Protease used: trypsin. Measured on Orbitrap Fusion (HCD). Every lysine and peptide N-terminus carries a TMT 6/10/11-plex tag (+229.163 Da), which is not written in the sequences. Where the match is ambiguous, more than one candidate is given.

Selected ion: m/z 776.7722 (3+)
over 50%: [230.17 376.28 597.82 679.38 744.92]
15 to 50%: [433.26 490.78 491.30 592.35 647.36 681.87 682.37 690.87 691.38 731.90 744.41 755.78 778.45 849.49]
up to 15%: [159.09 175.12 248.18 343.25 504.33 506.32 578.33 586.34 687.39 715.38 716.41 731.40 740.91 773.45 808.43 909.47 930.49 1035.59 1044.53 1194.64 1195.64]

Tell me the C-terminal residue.
Lysine, symbol K.

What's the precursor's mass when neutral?
The calculation (m/z − 1.00728) × 3 returns 2327.295 Da.

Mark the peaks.
376.28 (y1+), 491.30 (y2+), 592.35 (y3+), 679.38 (y4+), 778.45 (y5+), 849.49 (y6+), 1035.59 (y8+), 433.26 (b3++), 490.78 (b4++), 1194.64 (b6+), 597.82 (b6++), 647.36 (b7++), 690.87 (b8++), 681.87 (b8-H2O++), 731.40 (b9-H2O++), 230.17 (intact tag), 682.37 (b8-H2O++ iso1), 691.38 (b8++ iso1), 731.90 (b9-H2O++ iso1), 1195.64 (b6+ iso1)

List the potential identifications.
KYDDVDVSVAVSTDK
ID confidence: almost certain

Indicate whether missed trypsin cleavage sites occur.
Count: 1. Location: after K1.

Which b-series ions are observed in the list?
b3, b4, b6, b7 and b8.

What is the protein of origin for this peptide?
dihydrolipoyllysine-residue acetyltransferase (Dlat, Q9VM14), residues 369 to 383; the same sequence is also encoded elsewhere (other genes: 1).

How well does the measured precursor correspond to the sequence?
We calculate m/z 776.7682, so the error is +5.1 ppm.